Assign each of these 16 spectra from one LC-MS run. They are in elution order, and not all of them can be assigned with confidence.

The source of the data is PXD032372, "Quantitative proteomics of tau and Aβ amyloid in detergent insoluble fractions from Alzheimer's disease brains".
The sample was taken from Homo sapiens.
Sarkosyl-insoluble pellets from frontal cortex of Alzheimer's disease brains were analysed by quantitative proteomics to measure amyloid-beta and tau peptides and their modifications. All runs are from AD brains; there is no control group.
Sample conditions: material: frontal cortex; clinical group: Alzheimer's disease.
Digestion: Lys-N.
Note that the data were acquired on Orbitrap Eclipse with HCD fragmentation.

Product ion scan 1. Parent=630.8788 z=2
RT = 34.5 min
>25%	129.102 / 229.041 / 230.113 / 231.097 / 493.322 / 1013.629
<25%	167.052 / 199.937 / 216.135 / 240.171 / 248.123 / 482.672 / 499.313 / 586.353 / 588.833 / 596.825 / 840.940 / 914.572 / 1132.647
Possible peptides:
#1 KSLVSKGTLVQT (90%)
Modifications: none
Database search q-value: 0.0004
Ion assignments: 248.123: y2 | 1132.647: y11 | 216.135: b2 | 914.572: b9 | 1013.629: b10 | 230.113: y2-H2O | 231.097: y2-NH3

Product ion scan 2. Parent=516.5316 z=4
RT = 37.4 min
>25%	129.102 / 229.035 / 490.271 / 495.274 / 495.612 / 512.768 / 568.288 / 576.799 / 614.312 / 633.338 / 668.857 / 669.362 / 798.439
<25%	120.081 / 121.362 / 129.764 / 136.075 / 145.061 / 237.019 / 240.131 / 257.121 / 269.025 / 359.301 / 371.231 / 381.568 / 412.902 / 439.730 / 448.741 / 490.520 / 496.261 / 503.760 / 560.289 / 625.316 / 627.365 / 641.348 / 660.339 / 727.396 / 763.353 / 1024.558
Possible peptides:
#1 KELQDLALQGAKERAHQQ (90%)
Modifications: none
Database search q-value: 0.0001
Ion assignments: 448.741: y7++ | 512.768: y9++ | 576.799: y10++ | 633.338: y11++ | 668.857: y12++ | 371.231: b3 | 614.312: b5 | 727.396: b6 | 798.439: b7 | 439.730: y7-H2O++ | 503.760: y9-H2O++ | 568.288: y10-NH3++ | 660.339: y12-NH3++ | 240.131: b2-H2O | 669.362: y12++ 13C

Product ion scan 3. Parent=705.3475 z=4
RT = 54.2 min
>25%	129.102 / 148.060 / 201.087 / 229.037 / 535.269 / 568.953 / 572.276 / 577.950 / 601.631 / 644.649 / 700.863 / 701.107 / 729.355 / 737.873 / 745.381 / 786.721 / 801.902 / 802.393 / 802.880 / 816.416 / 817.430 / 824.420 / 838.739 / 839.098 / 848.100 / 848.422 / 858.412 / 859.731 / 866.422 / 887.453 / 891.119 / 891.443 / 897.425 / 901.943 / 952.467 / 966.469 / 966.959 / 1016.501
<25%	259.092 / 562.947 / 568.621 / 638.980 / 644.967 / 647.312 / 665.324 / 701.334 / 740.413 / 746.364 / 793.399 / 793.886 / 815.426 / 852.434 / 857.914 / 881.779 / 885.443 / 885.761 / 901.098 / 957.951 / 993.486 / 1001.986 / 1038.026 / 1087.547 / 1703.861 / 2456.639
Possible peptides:
#1 KLGRYNEEERAQQEAEAAQRLAEE (99%)
Modifications: none
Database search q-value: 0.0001
Ion assignments: 148.060: y1 | 745.381: y6 | 816.416: y7 | 887.453: y8 | 1016.501: y9 | 1087.547: y10 | 859.731: y22+++ | 897.425: y23+++ | 737.873: b12++ | 801.902: b13++ | 866.422: b14++ | 577.950: b14+++ | 901.943: b15++ | 601.631: b15+++ | 966.469: b16++ | 644.649: b16+++ | 1001.986: b17++ | 786.721: b20+++ | 824.420: b21+++ | 848.100: b22+++ | 891.119: b23+++ | 259.092: y2-H2O | 535.269: y10-H2O++ | 665.324: b11-NH3++ | 729.355: b12-NH3++ | 793.399: b13-NH3++ | 857.914: b14-NH3++ | 957.951: b16-NH3++ | 993.486: b17-NH3++ | 201.087: internal-EA | 858.412: b14-NH3++ 13C

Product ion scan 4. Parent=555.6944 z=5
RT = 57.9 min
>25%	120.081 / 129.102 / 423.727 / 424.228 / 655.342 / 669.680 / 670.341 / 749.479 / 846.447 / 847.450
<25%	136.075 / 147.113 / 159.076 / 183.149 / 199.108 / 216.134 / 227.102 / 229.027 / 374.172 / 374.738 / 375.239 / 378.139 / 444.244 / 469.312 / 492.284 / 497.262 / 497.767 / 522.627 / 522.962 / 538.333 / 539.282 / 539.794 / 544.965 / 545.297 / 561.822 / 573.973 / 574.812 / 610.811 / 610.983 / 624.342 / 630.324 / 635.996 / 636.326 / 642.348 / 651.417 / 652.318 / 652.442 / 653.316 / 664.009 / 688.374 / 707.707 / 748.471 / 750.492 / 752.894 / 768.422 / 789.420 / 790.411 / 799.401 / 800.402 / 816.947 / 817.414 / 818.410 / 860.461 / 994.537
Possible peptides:
#1 KSIYYITGESKEQVANSAFVERVR (90%)
Modifications: none
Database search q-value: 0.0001
Ion assignments: 574.812: y10++ | 624.342: y11++ | 688.374: y12++ | 752.894: y13++ | 816.947: y14++ | 544.965: y14+++ | 860.461: y15++ | 573.973: y15+++ | 635.996: y17+++ | 669.680: y18+++ | 216.134: b2 | 492.284: b4 | 655.342: b5 | 768.422: b6 | 424.228: b11+++ | 199.108: b2-NH3 | 120.081: imm(F) | 136.075: imm(Y) | 545.297: y14+++ 13C | 636.326: y17+++ 13C

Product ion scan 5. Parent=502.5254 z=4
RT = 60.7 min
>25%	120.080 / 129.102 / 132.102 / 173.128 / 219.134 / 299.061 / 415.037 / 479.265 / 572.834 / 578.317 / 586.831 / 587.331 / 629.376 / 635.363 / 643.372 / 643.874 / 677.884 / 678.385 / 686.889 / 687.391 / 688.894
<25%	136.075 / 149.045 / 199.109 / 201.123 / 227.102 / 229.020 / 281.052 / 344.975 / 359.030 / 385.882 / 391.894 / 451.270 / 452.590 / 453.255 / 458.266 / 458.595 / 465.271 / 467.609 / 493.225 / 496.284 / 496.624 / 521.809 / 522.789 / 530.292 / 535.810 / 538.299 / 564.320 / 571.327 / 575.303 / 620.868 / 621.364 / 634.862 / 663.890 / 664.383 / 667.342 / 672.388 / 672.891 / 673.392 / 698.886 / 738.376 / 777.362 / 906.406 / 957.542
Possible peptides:
#1 KVATRGLC[+57.0215]AIAQAESLRY (90%)
Modifications: carbamidomethylation on C8
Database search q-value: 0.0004
Ion assignments: 451.270: y3 | 538.299: y4 | 667.342: y5 | 738.376: y6 | 957.542: b9 | 479.265: b9++ | 535.810: b10++ | 571.327: b11++ | 635.363: b12++ | 136.075: imm(Y)

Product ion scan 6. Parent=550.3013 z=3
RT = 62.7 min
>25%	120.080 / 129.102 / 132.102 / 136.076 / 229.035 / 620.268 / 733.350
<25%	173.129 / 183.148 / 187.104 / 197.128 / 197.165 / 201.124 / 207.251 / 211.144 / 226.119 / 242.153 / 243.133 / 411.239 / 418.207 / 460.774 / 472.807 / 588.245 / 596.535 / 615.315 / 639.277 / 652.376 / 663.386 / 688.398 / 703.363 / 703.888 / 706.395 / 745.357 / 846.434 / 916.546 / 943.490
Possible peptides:
#1 KVYTITPLLSDNRE (90%)
Modifications: none
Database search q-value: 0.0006
Ion assignments: 418.207: y3 | 620.268: y5 | 733.350: y6 | 846.434: y7 | 943.490: y8 | 916.546: b8 | 211.144: b2-NH3 | 136.076: imm(Y)

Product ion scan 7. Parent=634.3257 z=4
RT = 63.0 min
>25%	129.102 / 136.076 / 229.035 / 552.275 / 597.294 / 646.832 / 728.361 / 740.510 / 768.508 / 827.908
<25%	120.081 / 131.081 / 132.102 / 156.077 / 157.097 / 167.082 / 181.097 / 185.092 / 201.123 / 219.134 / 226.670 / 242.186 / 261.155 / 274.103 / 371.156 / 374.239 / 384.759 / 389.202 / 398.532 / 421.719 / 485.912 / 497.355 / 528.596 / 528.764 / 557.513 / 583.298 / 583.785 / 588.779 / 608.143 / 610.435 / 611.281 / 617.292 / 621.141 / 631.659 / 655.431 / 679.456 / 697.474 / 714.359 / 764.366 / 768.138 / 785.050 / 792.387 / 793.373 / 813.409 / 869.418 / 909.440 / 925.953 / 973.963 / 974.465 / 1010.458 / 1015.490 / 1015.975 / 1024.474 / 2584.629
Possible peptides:
#1 KC[+57.0215]RAPEVSQHVYQAYETILKN (99%)
Modifications: carbamidomethylation on C2
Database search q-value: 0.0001
Ion assignments: 261.155: y2 | 131.081: y2++ | 374.239: y3 | 528.764: b9++ | 597.294: b10++ | 398.532: b10+++ | 646.832: b11++ | 728.361: b12++ | 485.912: b12+++ | 792.387: b13++ | 528.596: b13+++ | 827.908: b14++ | 552.275: b14+++ | 909.440: b15++ | 973.963: b16++ | 1024.474: b17++ | 588.779: b10-NH3++ | 1015.490: b17-H2O++ | 1015.975: b17-NH3++ | 136.076: imm(Y) | 974.465: b16++ 13C

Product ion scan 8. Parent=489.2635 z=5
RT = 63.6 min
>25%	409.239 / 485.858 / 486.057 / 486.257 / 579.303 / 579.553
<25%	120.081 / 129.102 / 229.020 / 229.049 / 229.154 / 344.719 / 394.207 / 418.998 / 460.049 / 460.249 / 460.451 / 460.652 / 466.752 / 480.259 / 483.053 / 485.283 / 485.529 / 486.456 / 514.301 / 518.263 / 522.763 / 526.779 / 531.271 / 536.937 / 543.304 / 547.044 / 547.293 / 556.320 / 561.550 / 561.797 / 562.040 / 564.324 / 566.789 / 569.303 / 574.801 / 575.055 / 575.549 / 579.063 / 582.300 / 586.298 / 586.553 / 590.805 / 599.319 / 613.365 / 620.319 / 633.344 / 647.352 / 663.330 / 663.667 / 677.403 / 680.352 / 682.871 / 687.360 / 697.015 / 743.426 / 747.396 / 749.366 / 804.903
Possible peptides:
#1 KARVEVERDNLAEDIMRLRE (90%)
Modifications: none
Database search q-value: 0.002
Ion assignments: 409.239: y6++ | 466.752: y7++ | 531.271: y8++ | 566.789: y9++ | 680.352: y11++ | 620.319: y15+++ | 663.330: y16+++ | 599.319: b10++ | 556.320: y4-NH3 | 687.360: y5-NH3 | 522.763: y8-NH3++ | 590.805: b10-NH3++ | 647.352: b11-NH3++ | 682.871: b12-NH3++ | 747.396: b13-NH3++ | 804.903: b14-NH3++ | 485.858: p-NH3^5 | 486.057: p-NH3^5 13C | 486.257: p-NH3^5 13C2 | 486.456: p-NH3^5 13C3 | 663.667: y16+++ 13C

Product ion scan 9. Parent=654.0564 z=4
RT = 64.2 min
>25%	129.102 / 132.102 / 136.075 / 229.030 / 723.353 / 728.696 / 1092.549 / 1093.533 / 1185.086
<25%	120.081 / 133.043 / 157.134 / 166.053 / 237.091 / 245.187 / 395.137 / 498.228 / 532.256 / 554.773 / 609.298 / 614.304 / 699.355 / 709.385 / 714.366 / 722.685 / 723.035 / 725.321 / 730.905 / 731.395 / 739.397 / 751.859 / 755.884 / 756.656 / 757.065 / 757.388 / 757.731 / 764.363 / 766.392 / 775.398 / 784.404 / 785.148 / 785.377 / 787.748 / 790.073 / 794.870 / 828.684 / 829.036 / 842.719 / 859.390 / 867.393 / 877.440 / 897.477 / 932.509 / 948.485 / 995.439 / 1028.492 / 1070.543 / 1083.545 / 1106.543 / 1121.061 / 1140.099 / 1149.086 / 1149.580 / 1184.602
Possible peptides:
#1 KDHADVSNQLYAC[+57.0215]YAIGKDVQAM[+15.9949] (90%)
Modifications: carbamidomethylation on C13 and oxidation on M23
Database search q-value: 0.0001
Ion assignments: 166.053: y1 | 237.091: y2 | 764.363: y7 | 877.440: y8 | 948.485: y9 | 829.036: y22+++ | 867.393: b8 | 995.439: b9 | 498.228: b9++ | 554.773: b10++ | 1093.533: y10-H2O | 395.137: internal-YAC[+57.0215] | 133.043: imm(C(cam)) | 136.075: imm(Y)

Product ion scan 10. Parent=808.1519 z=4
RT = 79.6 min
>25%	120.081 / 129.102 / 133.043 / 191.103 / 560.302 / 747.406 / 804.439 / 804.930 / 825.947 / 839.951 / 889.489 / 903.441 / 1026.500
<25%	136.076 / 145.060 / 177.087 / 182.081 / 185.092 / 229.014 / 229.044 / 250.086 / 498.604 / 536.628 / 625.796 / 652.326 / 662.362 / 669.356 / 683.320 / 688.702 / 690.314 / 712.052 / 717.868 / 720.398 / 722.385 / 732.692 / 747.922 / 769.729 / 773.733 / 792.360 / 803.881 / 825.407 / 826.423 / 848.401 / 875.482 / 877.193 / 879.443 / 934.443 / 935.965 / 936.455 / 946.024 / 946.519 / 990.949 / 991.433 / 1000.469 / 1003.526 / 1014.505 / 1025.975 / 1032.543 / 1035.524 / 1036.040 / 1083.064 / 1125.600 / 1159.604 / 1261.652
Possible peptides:
#1 KKPRPTRAEGSDVANAVLDGADC[+57.0215]IMLSGETA (90%)
Modifications: carbamidomethylation on C23
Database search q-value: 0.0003
Ion assignments: 191.103: y2 | 129.102: b2++ | 662.362: b12++ | 747.406: b14++ | 498.604: b14+++ | 804.439: b15++ | 536.628: b15+++ | 839.951: b16++ | 560.302: b16+++ | 889.489: b17++ | 946.024: b18++ | 1003.526: b19++ | 669.356: b19+++ | 712.052: b21+++ | 1261.652: b24++ | 690.314: y7-H2O | 133.043: imm(C(cam)) | 946.519: b18++ 13C

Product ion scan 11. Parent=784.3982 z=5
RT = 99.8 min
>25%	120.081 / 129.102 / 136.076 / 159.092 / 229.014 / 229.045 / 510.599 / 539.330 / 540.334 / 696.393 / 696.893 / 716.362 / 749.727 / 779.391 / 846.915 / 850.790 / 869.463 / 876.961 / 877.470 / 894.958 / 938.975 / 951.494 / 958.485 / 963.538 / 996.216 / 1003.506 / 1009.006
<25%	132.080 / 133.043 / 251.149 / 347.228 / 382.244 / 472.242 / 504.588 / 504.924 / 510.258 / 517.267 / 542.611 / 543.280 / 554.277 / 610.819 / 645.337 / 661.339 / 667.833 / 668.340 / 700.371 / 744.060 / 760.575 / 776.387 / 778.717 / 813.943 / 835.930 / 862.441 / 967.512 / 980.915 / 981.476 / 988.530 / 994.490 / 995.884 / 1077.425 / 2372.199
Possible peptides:
#1 KYRASDEEKINPPPYLTC[+57.0215]ESFPHAVDHILQHLL (90%)
Modifications: carbamidomethylation on C18
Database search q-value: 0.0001
Ion assignments: 382.244: y3 | 696.893: y12++ | 813.943: y14++ | 958.485: y16++ | 1009.006: y17++ | 554.277: b9++ | 610.819: b10++ | 667.833: b11++ | 716.362: b12++ | 510.258: b13+++ | 542.611: b14+++ | 894.958: b15++ | 951.494: b16++ | 668.340: b17+++ | 869.463: y15-H2O++ | 2372.199: y20-H2O | 251.149: b4-H2O++ | 120.081: imm(F) | 133.043: imm(C(cam)) | 136.076: imm(Y)

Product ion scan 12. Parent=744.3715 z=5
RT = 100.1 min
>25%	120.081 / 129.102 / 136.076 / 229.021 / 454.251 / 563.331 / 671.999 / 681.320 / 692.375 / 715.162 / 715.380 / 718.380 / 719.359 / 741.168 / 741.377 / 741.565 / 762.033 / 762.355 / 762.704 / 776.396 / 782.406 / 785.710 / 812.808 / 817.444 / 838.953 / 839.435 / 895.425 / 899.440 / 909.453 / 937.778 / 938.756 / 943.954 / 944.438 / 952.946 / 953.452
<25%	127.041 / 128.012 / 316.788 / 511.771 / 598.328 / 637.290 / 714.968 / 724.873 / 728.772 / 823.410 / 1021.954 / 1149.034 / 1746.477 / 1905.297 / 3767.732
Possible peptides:
#1 KTRPDGNC[+57.0215]FYRAFGFSHLEALLDDSKELQRF (90%)
Modifications: carbamidomethylation on C8
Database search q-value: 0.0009
Ion assignments: 563.331: y4 | 692.375: y5 | 454.251: y7++ | 511.771: y8++ | 782.406: y13++ | 838.953: y14++ | 598.328: b5 | 952.946: b16++ | 681.320: b17+++ | 762.033: b19+++ | 785.710: b20+++ | 823.410: b21+++ | 899.440: b23+++ | 937.778: b24+++ | 943.954: b16-H2O++ | 944.438: b16-NH3++ | 120.081: imm(F) | 136.076: imm(Y) | 953.452: b16++ 13C

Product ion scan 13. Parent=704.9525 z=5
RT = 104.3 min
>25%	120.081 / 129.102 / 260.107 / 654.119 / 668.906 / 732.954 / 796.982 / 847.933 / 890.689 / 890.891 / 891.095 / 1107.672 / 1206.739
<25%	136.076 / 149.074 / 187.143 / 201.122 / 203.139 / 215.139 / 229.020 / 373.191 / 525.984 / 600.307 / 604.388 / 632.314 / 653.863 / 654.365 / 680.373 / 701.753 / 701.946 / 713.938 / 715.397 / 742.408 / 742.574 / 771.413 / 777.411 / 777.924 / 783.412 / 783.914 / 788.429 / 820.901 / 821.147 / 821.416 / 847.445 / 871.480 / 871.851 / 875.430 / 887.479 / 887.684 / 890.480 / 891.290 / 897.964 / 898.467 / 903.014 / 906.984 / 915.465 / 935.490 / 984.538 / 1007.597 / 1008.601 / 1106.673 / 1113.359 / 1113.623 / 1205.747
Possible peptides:
#1 KLEDDAKDNQQKANEVEQMIRDLEASIARY (60%)
#2 anything else (40%)
Ion assignments: 680.373: y6 | 653.863: y11++ | 783.412: y13++ | 847.933: y14++ | 136.076: imm(Y) | 654.365: y11++ 13C | 783.914: y13++ 13C

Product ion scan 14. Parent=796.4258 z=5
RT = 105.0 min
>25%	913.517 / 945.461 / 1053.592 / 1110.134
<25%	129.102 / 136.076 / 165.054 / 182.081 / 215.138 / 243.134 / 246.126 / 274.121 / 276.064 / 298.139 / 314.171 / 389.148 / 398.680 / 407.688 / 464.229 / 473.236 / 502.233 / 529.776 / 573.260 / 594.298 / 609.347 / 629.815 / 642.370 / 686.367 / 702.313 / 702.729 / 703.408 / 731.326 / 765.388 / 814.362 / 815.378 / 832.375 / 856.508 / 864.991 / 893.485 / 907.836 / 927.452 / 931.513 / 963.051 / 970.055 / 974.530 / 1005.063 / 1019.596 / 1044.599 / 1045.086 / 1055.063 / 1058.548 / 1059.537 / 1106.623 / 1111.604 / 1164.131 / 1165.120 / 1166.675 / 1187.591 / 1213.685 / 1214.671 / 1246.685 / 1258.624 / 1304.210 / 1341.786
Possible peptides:
#1 KDGNASGTTLLEALDC[+57.0215]ILPPTRPTDKPLRLPLQDVY (90%)
Modifications: carbamidomethylation on C16
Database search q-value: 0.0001
Ion assignments: 182.081: y1 | 1213.685: y10 | 1341.786: y11 | 1005.063: y17++ | 1053.592: y18++ | 702.729: y18+++ | 1110.134: y19++ | 1166.675: y20++ | 1246.685: y21++ | 1304.210: y22++ | 573.260: b6 | 731.326: b8 | 832.375: b9 | 945.461: b10 | 473.236: b10++ | 1058.548: b11 | 529.776: b11++ | 1187.591: b12 | 594.298: b12++ | 1258.624: b13 | 629.815: b13++ | 686.367: b14++ | 1045.086: y18-NH3++ | 814.362: b9-H2O | 407.688: b9-H2O++ | 927.452: b10-H2O | 464.229: b10-H2O++ | 815.378: b16-NH3++ | 215.138: internal-TL | 243.134: internal-LE | 246.126: internal-C[+57.0215]I-CO | 274.121: internal-C[+57.0215]I | 276.064: internal-DC[+57.0215] | 314.171: internal-LEA | 389.148: internal-LDC[+57.0215] | 502.233: internal-LDC[+57.0215]I | 136.076: imm(Y)

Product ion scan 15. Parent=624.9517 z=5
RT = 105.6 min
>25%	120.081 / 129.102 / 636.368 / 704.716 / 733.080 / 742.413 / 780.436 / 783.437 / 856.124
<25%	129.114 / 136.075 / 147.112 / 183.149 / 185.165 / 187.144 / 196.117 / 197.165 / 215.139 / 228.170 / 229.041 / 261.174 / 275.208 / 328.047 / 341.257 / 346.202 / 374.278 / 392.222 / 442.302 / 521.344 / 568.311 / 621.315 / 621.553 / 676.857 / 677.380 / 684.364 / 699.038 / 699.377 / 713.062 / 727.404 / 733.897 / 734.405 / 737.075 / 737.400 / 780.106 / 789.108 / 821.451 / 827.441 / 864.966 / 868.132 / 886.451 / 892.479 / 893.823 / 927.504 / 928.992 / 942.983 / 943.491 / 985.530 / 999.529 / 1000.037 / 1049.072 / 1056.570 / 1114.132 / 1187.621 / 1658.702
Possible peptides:
#1 KVLTLSDDLERTIEERVNILFDFVKK (99%)
Modifications: none
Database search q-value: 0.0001
Ion assignments: 147.112: y1 | 275.208: y2 | 374.278: y3 | 521.344: y4 | 261.174: y4++ | 636.368: y5 | 783.437: y6 | 392.222: y6++ | 856.124: y21+++ | 893.823: y22+++ | 927.504: y23+++ | 228.170: b2 | 341.257: b3 | 442.302: b4 | 999.529: b17++ | 1056.570: b18++ | 704.716: b18+++ | 742.413: b19+++ | 780.106: b20+++ | 129.102: y1-H2O | 677.380: b12-H2O++ | 734.405: b13-NH3++ | 621.553: p-NH3^5 | 187.144: internal-LT-CO | 215.139: internal-LT | 120.081: imm(F) | 129.114: imm(R) | 780.436: b20+++ 13C | 1000.037: b17++ 13C

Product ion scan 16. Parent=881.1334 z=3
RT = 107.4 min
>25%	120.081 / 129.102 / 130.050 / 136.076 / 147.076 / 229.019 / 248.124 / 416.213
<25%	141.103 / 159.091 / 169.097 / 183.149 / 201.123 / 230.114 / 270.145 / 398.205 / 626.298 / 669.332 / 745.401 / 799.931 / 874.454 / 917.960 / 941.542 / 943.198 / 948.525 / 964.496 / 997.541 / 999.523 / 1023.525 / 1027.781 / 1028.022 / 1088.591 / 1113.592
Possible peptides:
#1 KKAGTELVNFLSYFVELGTQPATQ (90%)
Modifications: none
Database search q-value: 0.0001
Ion assignments: 147.076: y1 | 248.124: y2 | 416.213: y4 | 129.102: b2++ | 941.542: b9 | 799.931: b14++ | 1113.592: b20++ | 130.050: y1-NH3 | 230.114: y2-H2O | 398.205: y4-H2O | 141.103: internal-PA-CO | 169.097: internal-PA | 201.123: internal-LS | 270.145: internal-PAT | 120.081: imm(F) | 136.076: imm(Y)